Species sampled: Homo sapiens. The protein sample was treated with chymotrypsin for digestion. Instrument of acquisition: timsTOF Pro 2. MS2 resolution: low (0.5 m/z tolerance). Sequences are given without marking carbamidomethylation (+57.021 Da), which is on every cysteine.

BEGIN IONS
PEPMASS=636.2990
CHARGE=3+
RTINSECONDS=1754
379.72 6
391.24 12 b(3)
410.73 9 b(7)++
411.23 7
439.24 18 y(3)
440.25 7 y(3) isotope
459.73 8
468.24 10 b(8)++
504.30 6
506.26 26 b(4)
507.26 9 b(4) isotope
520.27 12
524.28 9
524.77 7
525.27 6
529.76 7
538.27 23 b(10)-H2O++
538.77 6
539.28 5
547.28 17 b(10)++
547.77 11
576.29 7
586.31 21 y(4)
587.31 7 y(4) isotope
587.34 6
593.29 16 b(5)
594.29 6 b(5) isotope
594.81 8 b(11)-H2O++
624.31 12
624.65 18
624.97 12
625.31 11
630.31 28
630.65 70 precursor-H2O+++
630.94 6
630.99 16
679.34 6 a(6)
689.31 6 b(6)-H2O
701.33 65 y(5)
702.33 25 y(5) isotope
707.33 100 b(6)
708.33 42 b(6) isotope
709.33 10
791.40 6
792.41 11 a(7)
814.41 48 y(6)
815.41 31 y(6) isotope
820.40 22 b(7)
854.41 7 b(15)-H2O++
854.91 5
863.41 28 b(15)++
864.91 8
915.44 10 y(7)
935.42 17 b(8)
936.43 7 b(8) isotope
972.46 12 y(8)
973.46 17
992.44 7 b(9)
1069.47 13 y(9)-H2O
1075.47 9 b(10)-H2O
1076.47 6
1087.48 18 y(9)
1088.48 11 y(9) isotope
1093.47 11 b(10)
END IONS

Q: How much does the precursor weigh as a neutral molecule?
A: The value is 1905.875 Da, the product of (m/z − 1.00728) and 3.

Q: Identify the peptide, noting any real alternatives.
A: RSFDSNLDGTLDFKEY (prob. 0.99)

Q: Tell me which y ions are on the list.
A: y3, y4, y5, y6, y7, y8 and y9.

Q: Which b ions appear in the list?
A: b3, b4, b5, b6, b7, b8, b9, b10 and b15.